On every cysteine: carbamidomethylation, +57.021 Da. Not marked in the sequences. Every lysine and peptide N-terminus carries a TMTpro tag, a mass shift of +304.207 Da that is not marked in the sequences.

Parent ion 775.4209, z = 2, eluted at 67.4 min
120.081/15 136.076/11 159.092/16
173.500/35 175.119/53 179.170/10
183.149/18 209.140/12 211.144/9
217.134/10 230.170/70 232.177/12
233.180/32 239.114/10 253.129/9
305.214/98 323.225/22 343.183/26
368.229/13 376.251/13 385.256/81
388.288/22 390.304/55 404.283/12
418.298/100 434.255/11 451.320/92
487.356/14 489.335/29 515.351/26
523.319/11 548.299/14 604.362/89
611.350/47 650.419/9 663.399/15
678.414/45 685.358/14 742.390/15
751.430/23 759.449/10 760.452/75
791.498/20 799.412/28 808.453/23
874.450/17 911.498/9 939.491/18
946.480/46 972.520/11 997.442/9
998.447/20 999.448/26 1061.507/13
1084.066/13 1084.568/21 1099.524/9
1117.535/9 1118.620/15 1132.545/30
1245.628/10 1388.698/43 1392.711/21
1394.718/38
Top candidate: LADFGMCK
Estimated probability: 0.60
Lower-ranked matches: IADFGMCK 0.40
Precursor neutral mass: 1548.827 Da
Ion assignments (top candidate): 120.081 is imm(F) | 305.214 is intact tag | 390.304 is a(1) | 418.298 is b(1) | 451.320 is y(1) | 489.335 is b(2) | 604.362 is b(3) | 611.350 is y(2) | 742.390 is y(3) | 751.430 is b(4) | 799.412 is y(4) | 808.453 is b(5) | 911.498 is a(6) | 939.491 is b(6) | 946.480 is y(5) | 1061.507 is y(6) | 1099.524 is b(7) | 1132.545 is y(7)

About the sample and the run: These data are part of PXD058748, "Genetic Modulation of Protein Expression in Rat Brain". Origin (species): Rattus norvegicus. The sample: material: whole brain. Digest: trypsin. The instrument in this experiment was Orbitrap Fusion; ions were fragmented by HCD.